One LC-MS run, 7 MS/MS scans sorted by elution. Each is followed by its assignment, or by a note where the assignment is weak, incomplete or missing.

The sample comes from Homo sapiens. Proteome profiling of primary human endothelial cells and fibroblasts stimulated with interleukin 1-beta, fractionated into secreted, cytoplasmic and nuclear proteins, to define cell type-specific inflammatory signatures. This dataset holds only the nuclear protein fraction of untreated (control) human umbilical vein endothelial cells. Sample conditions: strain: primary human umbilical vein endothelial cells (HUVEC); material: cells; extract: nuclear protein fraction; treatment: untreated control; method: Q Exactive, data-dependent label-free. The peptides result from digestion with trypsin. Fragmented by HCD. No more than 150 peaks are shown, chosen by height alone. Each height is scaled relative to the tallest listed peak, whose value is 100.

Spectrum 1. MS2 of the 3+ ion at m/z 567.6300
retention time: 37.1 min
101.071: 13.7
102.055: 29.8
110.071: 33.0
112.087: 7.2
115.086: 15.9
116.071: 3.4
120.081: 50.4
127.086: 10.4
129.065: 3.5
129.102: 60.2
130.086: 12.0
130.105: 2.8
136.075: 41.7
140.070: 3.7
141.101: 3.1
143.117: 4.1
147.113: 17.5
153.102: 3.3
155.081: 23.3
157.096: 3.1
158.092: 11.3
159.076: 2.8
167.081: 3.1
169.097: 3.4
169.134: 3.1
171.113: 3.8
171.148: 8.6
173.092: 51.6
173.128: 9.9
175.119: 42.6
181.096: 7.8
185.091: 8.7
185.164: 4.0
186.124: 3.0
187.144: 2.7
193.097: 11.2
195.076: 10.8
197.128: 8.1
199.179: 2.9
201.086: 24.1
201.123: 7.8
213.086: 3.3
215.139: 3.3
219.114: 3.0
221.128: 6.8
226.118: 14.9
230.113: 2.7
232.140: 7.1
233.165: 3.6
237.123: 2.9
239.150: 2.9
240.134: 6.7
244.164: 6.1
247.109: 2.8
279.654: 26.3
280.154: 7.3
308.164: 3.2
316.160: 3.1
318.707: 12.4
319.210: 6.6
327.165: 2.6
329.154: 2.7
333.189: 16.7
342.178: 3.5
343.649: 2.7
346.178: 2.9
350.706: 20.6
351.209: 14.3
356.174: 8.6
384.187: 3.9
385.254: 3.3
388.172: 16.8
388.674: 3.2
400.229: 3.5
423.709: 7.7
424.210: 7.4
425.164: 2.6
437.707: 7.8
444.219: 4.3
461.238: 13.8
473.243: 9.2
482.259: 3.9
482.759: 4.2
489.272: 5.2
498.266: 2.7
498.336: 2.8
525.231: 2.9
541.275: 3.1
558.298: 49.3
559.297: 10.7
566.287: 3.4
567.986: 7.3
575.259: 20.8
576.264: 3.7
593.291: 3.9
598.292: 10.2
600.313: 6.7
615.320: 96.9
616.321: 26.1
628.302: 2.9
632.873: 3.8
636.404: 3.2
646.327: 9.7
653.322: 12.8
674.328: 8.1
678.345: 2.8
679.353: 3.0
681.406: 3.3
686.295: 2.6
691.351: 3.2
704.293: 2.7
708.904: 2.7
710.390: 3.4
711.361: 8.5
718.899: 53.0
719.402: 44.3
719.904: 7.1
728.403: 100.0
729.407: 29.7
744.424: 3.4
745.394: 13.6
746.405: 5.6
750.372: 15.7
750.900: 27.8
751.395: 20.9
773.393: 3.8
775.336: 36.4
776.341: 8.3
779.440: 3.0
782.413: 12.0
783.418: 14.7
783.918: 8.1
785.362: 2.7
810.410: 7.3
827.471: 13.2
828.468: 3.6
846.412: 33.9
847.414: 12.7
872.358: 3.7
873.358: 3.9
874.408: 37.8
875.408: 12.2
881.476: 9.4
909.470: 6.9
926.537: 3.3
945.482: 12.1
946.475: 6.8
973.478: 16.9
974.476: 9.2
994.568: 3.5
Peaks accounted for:
* 175.119 = y1 +R
* 232.140 = y2 +G
* 333.189 = y3 +T
* 558.298 = y5 +PQ
* 279.654 = y5(2+)
* 615.320 = y6 +G
* 308.164 = y6(2+)
* 728.403 = y7 +L
* 827.471 = y8 +V
* 926.537 = y9 +V
* 750.900 = y14(2+)
* 201.086 = b2 +AE
* 628.302 = b6
* 775.336 = b7 +M[Oxidation]
* 388.172 = b7(2+)
* 874.408 = b8 +V
* 437.707 = b8(2+)
* 973.478 = b9 +V
* 158.092 = y1-NH3
* 316.160 = y3-NH3
* 444.219 = y4-NH3
* 541.275 = y5-NH3
* 598.292 = y6-NH3
* 710.390 = y7-H2O
* 718.899 = y14-CH4SO(2+)
* 810.410 = b8-CH4SO
* 173.092 = a2
* 230.113 = a3
* 846.412 = a8
* 945.482 = a9
* 127.086 = internal-GP-CO
* 143.117 = internal-LG-CO
* 155.081 = internal-GP
* 159.076 = internal-TG
* 171.113 = internal-LG
* 219.114 = internal-VM[Oxidation]-CO
* 226.118 = internal-PQ
* 247.109 = internal-VM[Oxidation]
* 327.165 = internal-PQT
* 329.154 = internal-GDR
* 346.178 = internal-VM[Oxidation]V
* 384.187 = internal-GPQT
* 101.071 = immonium Q
* 102.055 = immonium E
* 112.087 = immonium R-NH3
* 280.154 = y5(2+) iso1
* 388.674 = b7(2+) iso1
* 559.297 = y5 iso1
* 616.321 = y6 iso1
* 719.402 = y14-CH4SO(2+) iso1
* 719.904 = y14-CH4SO(2+) iso2
* 729.407 = y7 iso1
* 751.395 = y14(2+) iso1
* 776.341 = b7 iso1
* 828.468 = y8 iso1
* 847.414 = a8 iso1
* 875.408 = b8 iso1
* 974.476 = b9 iso1
Leading candidate: AEGDRVM[Oxidation]VVLGPQTGR
Confidence: 99%
Mods: oxidation on M7 | Order not shown by the fragments: A1-E2, G3-V6, P12-Q13

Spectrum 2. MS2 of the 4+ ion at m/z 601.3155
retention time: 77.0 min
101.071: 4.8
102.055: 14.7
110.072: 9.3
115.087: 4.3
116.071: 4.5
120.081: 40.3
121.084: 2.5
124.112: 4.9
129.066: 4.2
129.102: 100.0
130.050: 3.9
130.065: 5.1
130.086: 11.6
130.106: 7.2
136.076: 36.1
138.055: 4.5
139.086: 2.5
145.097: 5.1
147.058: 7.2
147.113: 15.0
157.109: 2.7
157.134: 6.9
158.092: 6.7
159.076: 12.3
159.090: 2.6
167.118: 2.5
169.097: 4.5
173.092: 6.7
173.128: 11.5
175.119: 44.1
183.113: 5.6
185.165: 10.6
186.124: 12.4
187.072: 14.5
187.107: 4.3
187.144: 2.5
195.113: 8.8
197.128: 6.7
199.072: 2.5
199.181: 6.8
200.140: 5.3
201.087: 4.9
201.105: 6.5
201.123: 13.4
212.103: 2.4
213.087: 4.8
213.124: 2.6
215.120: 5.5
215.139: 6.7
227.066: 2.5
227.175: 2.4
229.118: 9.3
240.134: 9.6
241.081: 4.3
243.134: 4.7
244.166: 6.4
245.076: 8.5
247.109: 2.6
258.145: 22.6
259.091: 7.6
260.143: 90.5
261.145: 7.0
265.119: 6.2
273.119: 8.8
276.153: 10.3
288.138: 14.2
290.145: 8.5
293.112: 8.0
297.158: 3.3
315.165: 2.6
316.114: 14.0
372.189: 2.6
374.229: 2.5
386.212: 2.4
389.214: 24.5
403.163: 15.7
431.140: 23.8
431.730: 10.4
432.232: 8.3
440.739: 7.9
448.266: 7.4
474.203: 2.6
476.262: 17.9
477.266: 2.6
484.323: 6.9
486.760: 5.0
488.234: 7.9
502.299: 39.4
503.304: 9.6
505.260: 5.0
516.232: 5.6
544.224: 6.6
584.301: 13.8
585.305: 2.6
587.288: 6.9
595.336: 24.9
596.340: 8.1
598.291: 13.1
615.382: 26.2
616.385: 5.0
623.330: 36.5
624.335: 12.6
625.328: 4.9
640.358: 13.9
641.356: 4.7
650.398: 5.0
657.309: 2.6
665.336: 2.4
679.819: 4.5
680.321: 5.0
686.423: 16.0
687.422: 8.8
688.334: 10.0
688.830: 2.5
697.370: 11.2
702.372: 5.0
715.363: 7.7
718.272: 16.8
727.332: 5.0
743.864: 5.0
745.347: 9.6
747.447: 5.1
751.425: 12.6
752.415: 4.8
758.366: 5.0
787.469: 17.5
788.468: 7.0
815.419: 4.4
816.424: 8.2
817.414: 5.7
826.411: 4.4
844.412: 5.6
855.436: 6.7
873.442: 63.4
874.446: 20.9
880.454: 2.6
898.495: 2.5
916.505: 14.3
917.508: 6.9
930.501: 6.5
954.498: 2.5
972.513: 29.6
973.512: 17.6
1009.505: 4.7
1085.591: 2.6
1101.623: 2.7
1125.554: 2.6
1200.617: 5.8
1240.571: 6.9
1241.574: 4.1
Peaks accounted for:
* 175.119 = y1 +R
* 290.145 = y2 +D
* 389.214 = y3 +V
* 195.113 = y3(2+)
* 502.299 = y4 +L
* 615.382 = y5 +L
* 686.423 = y6 +A
* 787.469 = y7 +T
* 916.505 = y8 +E
* 1101.623 = y10 +GK
* 697.370 = y12(2+) +YE
* 826.411 = y14(2+) +EE
* 476.262 = b4
* 623.330 = b5 +F
* 751.425 = b6 +K
* 440.739 = b7(2+) +E
* 1009.505 = b8 +E
* 505.260 = b8(2+)
* 679.819 = b11(2+) +YEG
* 743.864 = b12(2+) +K
* 157.109 = y1-H2O
* 158.092 = y1-NH3
* 273.119 = y2-NH3
* 372.189 = y3-NH3
* 898.495 = y8-H2O
* 817.414 = y14-H2O(2+)
* 431.730 = b7-H2O(2+)
* 448.266 = a4
* 595.336 = a5
* 297.158 = internal-EGK-H2O
* 315.165 = internal-EGK
* 102.055 = immonium E
* 120.081 = immonium F
* 136.076 = immonium Y
* 121.084 = immonium F iso1
* 432.232 = b7-H2O(2+) iso1
* 477.266 = b4 iso1
* 503.304 = y4 iso1
* 596.340 = a5 iso1
* 616.385 = y5 iso1
* 624.335 = b5 iso1
* 680.321 = b11(2+) iso1
* 687.422 = y6 iso1
* 788.468 = y7 iso1
* 917.508 = y8 iso1
Leading candidate: RFTAFKEEYEGKETALLVDR
Confidence: 99%
Mods: none | Order not shown by the fragments: R1-A4, Y9-E10

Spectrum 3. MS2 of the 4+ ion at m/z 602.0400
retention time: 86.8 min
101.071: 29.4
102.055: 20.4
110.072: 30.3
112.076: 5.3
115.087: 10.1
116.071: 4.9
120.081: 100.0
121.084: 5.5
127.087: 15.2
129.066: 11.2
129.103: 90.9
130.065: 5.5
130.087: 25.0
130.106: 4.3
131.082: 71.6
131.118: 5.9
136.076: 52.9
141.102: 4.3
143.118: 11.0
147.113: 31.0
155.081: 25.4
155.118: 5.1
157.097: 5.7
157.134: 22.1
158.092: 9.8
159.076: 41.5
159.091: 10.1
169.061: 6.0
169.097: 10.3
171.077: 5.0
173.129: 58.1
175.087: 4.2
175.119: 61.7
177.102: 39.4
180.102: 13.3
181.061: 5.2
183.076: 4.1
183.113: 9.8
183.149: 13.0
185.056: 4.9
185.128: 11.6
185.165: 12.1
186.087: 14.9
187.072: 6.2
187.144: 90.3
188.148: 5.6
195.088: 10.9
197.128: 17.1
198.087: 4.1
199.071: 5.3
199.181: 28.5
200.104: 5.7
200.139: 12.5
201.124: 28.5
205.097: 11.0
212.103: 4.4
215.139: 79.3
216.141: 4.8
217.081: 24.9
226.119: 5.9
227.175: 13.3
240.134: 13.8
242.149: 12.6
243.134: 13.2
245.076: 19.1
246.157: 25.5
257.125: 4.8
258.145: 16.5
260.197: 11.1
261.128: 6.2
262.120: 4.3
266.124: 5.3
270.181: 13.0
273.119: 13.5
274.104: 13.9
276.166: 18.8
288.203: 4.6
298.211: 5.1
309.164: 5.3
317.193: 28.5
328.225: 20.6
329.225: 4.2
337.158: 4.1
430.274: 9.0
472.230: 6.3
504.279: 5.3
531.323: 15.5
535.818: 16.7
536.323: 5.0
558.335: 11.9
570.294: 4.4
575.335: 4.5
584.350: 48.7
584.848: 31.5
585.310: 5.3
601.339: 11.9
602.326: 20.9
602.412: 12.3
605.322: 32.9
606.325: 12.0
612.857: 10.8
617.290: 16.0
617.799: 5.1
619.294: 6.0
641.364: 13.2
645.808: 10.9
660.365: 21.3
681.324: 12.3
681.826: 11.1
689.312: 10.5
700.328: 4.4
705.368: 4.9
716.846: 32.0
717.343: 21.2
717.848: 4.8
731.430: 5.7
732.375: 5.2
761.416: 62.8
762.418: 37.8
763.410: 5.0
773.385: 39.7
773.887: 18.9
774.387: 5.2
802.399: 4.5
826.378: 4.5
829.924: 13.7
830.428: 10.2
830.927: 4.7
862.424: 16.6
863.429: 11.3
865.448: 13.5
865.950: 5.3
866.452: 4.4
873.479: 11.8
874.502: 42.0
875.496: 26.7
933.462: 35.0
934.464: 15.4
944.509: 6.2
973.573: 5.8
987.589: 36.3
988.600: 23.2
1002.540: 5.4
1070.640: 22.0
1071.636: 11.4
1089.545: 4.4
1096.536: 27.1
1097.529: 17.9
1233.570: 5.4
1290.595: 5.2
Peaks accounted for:
* 147.113 = y1 +K
* 531.323 = y4 +VRE
* 660.365 = y5 +E
* 862.424 = y7 +SD
* 933.462 = y8 +A
* 1096.536 = y9 +Y
* 1233.570 = y10 +H
* 617.290 = y10(2+)
* 1290.595 = y11 +G
* 645.808 = y11(2+)
* 681.324 = y12(2+) +A
* 716.846 = y13(2+) +A
* 773.385 = y14(2+) +L
* 829.924 = y15(2+) +L
* 865.448 = y16(2+) +A
* 159.076 = b2 +SA
* 274.104 = b3 +D
* 129.103 = y1-H2O
* 130.087 = y1-NH3
* 258.145 = y2-H2O
* 131.082 = a2
* 200.104 = internal-AAG
* 257.125 = internal-GQA
* 266.124 = internal-AGH
* 273.119 = internal-SGQ
* 298.211 = internal-ALL
* 337.158 = internal-AAGH
* 101.071 = immonium Q
* 102.055 = immonium E
* 110.072 = immonium H
* 136.076 = immonium Y
* 130.106 = y1-H2O iso1
* 681.826 = y12(2+) iso1
* 717.343 = y13(2+) iso1
* 717.848 = y13(2+) iso2
* 773.887 = y14(2+) iso1
* 774.387 = y14(2+) iso2
* 830.428 = y15(2+) iso1
* 830.927 = y15(2+) iso2
* 863.429 = y7 iso1
* 865.950 = y16(2+) iso1
* 866.452 = y16(2+) iso2
* 934.464 = y8 iso1
Leading candidate: SADESGQALLAAGHYASDEVREK picked at isotope +1
Confidence: 90%
Mods: none | Order not shown by the fragments: S1-A2, E4-Q7, S17-D18, V20-E22

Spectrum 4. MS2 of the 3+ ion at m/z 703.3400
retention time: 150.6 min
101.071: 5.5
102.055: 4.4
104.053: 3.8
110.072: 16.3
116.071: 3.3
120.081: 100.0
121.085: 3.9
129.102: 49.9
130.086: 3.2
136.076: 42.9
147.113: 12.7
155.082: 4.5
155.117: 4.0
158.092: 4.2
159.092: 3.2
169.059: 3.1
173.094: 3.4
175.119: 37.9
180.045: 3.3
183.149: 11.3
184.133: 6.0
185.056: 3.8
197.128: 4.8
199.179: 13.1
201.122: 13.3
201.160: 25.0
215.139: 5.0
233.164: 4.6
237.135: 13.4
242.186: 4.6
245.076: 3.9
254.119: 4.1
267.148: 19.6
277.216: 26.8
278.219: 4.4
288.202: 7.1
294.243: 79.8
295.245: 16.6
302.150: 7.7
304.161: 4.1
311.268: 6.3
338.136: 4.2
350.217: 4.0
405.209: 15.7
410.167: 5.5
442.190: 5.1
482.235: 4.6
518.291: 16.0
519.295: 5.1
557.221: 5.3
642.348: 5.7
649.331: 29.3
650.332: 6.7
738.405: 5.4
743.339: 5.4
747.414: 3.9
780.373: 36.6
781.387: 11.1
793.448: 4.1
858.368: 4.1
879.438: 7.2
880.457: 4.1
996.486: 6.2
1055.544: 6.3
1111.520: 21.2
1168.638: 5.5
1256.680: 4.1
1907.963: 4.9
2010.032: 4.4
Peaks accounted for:
* 175.119 = y1 +R
* 304.161 = y2 +E
* 405.209 = y3 +T
* 518.291 = y4 +L
* 649.331 = y5 +M
* 780.373 = y6 +M
* 879.438 = y7 +V
* 242.186 = b2 +KL
* 158.092 = y1-NH3
* 302.150 = internal-PGF
* 102.055 = immonium E
* 104.053 = immonium M
* 120.081 = immonium F
* 121.085 = immonium F iso1
* 519.295 = y4 iso1
* 650.332 = y5 iso1
Leading candidate: KLPGFPTQ[Deamidated]DDEVMMLTER
Confidence: 85%
Alternatives: KLPGFPTQDDEVMMLTER picked at isotope +1 (prob. 5%)
Either deamidation, or the instrument picked a heavier isotope.
Mods: deamidation on Q8 | Order not shown by the fragments: K1-L2, P3-E11

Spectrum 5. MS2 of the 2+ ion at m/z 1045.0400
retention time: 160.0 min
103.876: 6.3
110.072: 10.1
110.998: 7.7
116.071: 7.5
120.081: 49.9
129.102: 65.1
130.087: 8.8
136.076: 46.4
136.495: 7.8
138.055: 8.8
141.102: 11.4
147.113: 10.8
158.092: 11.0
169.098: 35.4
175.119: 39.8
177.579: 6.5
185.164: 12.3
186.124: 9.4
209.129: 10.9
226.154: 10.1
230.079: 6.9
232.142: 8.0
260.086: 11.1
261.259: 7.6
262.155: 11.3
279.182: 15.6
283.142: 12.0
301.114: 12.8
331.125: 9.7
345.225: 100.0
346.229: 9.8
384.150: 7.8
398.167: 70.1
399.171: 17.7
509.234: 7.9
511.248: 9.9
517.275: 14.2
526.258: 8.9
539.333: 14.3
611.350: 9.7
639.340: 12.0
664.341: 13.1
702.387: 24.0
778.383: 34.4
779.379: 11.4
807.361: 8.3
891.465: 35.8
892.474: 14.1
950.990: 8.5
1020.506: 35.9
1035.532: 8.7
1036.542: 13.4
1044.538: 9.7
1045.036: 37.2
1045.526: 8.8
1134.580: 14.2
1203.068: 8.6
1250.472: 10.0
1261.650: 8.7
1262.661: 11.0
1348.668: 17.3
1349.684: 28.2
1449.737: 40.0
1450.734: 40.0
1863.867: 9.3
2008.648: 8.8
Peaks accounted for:
* 175.119 = y1 +R
* 232.142 = y2 +G
* 345.225 = y3 +L
* 517.275 = y5 +GD
* 664.341 = y6 +F
* 778.383 = y7 +N
* 891.465 = y8 +I
* 1020.506 = y9 +E
* 1261.650 = y11 +QL
* 1348.668 = y12 +S
* 1449.737 = y13 +T
* 226.154 = b2 +KP
* 526.258 = b5 +AND
* 639.340 = b6 +I
* 158.092 = y1-NH3
* 209.129 = b2-NH3
* 279.182 = b3-H2O
* 509.234 = b5-NH3
* 611.350 = a6
* 1035.532 = precursor-H2O(2+)
* 1044.538 = precursor(2+)
* 141.102 = internal-PA-CO
* 169.098 = internal-PA
* 230.079 = internal-ND
* 283.142 = internal-PAN
* 301.114 = internal-AND
* 398.167 = internal-PAND
* 511.248 = internal-PANDI
* 120.081 = immonium F
* 346.229 = y3 iso1
* 399.171 = internal-PAND iso1
* 892.474 = y8 iso1
* 1045.036 = precursor(2+) iso1
* 1262.661 = y11 iso1
* 1450.734 = y13 iso1
Leading candidate: KPANDITSQLEINFGDLGR picked at isotope +1
Confidence: 90%
Mods: none | Order not shown by the fragments: K1-P2, A3-D5, Q9-L10, G15-D16

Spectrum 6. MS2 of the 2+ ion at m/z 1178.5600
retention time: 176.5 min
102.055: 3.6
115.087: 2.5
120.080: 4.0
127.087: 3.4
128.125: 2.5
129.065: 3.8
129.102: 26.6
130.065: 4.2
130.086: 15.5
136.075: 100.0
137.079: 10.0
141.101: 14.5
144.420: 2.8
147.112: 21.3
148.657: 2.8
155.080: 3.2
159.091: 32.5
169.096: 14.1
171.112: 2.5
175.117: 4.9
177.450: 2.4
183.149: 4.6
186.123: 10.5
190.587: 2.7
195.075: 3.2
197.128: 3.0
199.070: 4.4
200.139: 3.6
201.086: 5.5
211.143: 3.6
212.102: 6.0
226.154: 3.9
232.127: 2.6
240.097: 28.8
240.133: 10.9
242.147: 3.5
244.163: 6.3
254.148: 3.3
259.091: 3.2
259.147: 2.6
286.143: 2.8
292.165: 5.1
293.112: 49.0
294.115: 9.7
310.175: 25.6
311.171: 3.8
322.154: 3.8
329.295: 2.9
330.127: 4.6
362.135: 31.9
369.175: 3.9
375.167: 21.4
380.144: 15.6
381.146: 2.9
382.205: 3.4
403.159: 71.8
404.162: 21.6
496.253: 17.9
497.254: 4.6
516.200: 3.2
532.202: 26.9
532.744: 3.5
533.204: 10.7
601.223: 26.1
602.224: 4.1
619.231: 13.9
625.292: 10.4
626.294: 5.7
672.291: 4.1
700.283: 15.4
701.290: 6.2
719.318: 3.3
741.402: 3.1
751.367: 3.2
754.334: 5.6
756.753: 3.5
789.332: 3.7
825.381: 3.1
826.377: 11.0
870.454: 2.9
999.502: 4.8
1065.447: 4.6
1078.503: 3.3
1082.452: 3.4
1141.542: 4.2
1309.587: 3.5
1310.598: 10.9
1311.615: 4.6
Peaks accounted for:
* 147.112 = y1 +K
* 310.175 = y2 +Y
* 496.253 = y3 +W
* 625.292 = y4 +E
* 754.334 = y5 +E
* 825.381 = y6 +A
* 1309.587 = y10
* 129.102 = y1-H2O
* 130.086 = y1-NH3
* 292.165 = y2-H2O
* 1065.447 = y8-NH3
* 240.097 = b2-NH3
* 403.159 = b3-NH3
* 532.202 = b4-NH3
* 619.231 = b5-NH3
* 789.332 = b7-NH3
* 171.112 = internal-VA
* 201.086 = internal-EA
* 242.147 = internal-AK[Acetyl]
* 259.091 = internal-EE
* 293.112 = internal-YE
* 330.127 = internal-EAE
* 362.135 = internal-YES-H2O
* 380.144 = internal-YES
* 102.055 = immonium E
* 136.075 = immonium Y
* 159.091 = immonium W
* 137.079 = immonium Y iso1
* 294.115 = internal-YE iso1
* 381.146 = internal-YES iso1
* 404.162 = b3-NH3 iso1
* 497.254 = y3 iso1
* 533.204 = b4-NH3 iso1
* 626.294 = y4 iso1
Leading candidate: QQYESVAAK[Acetyl]NLQEAEEWYK
Confidence: 85%
Alternatives: [Acetyl]-QQYESVAAKNLQEAEEWYK (prob. 5%)
Positional isomers that this scan does not fully resolve.
Mods: acetylation on K9 | Order not shown by the fragments: Q1-K9, N10-E13

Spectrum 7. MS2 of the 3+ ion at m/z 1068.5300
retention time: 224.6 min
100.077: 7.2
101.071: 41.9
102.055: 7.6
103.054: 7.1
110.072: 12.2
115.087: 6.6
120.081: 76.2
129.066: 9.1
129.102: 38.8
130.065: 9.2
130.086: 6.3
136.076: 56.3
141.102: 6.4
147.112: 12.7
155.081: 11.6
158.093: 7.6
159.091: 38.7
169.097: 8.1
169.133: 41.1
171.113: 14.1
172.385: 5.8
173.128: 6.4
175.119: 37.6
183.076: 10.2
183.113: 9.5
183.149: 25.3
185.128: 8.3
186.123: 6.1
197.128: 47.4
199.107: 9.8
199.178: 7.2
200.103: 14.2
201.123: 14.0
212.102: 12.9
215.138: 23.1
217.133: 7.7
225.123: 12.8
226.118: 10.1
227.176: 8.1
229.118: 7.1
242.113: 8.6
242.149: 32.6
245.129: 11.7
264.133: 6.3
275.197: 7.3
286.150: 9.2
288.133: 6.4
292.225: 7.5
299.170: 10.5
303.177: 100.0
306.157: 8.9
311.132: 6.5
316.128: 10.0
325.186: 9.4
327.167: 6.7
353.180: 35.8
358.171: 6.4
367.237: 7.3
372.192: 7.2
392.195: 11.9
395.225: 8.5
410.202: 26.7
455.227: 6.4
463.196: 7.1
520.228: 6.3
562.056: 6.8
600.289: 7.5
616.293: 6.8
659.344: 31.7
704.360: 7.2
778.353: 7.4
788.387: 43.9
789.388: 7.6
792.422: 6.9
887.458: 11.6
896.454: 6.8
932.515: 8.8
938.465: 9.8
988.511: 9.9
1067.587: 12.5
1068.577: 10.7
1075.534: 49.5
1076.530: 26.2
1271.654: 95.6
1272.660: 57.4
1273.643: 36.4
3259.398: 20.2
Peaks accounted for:
* 175.119 = y1 +R
* 303.177 = y2 +Q
* 659.344 = y5 +QLD
* 788.387 = y6 +E
* 887.458 = y7 +V
* 988.511 = y8 +T
* 1075.534 = y9 +S
* 1271.654 = y11 +PV
* 158.093 = y1-NH3
* 286.150 = y2-NH3
* 225.123 = b2-H2O
* 353.180 = b3-H2O
* 410.202 = b4-H2O
* 938.465 = b9-H2O
* 102.055 = a1
* 215.138 = a2
* 141.102 = internal-AP-CO
* 169.097 = internal-AP
* 169.133 = internal-PV-CO
* 171.113 = internal-GL
* 173.128 = internal-TV-CO
* 183.113 = internal-TV-H2O
* 185.128 = internal-LA
* 197.128 = internal-PV
* 200.103 = internal-AQ
* 201.123 = internal-TV
* 217.133 = internal-PF-CO
* 226.118 = internal-QP
* 229.118 = internal-VE
* 242.149 = internal-LQ
* 245.129 = internal-PF
* 288.133 = internal-WE-CO
* 299.170 = internal-LQG
* 316.128 = internal-WE
* 392.195 = internal-PFF
* 463.196 = internal-FWE
* 778.353 = internal-PFFWEA
* 101.071 = immonium Q
* 120.081 = immonium F
* 159.091 = immonium W
* 789.388 = y6 iso1
* 1076.530 = y9 iso1
* 1272.660 = y11 iso1
Leading candidate: ELQGLATN[Deamidated]QPFFWEAQAPVSTVEQLDQR
Confidence: 40%
Alternatives: ELQGLATNQPFFWEAQAPVSTVEQLDQR picked at isotope +1 (prob. 25%); ELQGLATNQ[Deamidated]PFFWEAQAPVSTVEQLDQR (prob. 20%); ELQGLATNQPFFWEAQ[Deamidated]APVSTVEQLDQR (prob. 10%)